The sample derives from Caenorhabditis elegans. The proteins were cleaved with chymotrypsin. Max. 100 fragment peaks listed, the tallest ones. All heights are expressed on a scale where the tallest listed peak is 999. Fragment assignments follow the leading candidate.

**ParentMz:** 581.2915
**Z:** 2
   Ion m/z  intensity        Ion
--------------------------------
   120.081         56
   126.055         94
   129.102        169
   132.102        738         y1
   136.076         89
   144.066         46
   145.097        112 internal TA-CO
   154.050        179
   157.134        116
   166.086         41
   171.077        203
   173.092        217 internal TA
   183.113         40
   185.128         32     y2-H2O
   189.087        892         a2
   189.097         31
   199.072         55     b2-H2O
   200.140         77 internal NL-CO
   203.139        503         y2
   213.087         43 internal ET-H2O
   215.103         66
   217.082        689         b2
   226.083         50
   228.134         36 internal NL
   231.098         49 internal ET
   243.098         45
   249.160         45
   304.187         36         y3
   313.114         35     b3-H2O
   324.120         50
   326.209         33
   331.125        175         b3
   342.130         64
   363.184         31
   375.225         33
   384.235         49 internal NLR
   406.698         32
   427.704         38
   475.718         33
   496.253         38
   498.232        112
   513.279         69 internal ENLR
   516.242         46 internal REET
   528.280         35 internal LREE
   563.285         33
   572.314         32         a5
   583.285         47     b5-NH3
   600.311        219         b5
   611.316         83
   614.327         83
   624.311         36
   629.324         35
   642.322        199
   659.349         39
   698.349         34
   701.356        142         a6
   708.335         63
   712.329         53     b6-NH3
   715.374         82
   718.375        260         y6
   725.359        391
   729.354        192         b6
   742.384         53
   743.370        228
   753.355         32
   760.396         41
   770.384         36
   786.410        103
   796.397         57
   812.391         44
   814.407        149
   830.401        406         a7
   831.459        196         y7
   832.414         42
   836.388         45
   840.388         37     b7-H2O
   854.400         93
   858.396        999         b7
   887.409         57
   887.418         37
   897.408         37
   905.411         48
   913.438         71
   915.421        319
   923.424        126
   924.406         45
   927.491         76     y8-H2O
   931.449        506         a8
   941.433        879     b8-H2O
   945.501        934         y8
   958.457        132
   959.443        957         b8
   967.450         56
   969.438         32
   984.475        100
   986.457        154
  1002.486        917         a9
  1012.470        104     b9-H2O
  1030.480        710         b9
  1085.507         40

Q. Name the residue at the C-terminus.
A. L/I, that is, leucine or isoleucine.

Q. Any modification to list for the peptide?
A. No modifications to list.

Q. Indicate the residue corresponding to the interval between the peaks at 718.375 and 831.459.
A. Difference 113.084, in line with leucine or isoleucine (L/I) (residue mass 113.084).

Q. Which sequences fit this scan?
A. {"SENLREETAL": 0.99}